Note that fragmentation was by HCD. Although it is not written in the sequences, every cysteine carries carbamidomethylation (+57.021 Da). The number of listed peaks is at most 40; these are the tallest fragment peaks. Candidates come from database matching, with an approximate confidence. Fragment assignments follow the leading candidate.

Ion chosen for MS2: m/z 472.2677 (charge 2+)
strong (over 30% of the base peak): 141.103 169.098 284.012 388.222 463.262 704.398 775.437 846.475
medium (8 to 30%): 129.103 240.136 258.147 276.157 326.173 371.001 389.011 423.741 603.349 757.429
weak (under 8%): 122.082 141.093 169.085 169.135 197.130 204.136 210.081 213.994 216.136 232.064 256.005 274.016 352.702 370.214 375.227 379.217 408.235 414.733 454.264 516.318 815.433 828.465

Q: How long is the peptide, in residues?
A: Peptide length = 10 residues.

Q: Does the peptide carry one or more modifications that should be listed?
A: None.

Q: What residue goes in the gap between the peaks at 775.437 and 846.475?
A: Gap 71.038: alanine (A), residue mass 71.037.

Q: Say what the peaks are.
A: {"204.136": "y2 +GK", "388.222": "y4 +PS", "516.318": "y5 +K", "603.349": "y6 +S", "704.398": "y7 +T", "352.702": "y7 2+", "775.437": "y8 +A", "846.475": "y9 +A", "423.741": "y9 2+", "169.098": "b2 +PA", "240.136": "b3 +A", "129.103": "y1-H2O", "370.214": "y4-H2O", "757.429": "y8-H2O", "379.217": "y8-H2O 2+", "828.465": "y9-H2O", "414.733": "y9-H2O 2+", "141.103": "a2", "463.262": "precursor-H2O 2+", "216.136": "SK internal"}

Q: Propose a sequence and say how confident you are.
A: PAATSKPSGK, probability 99%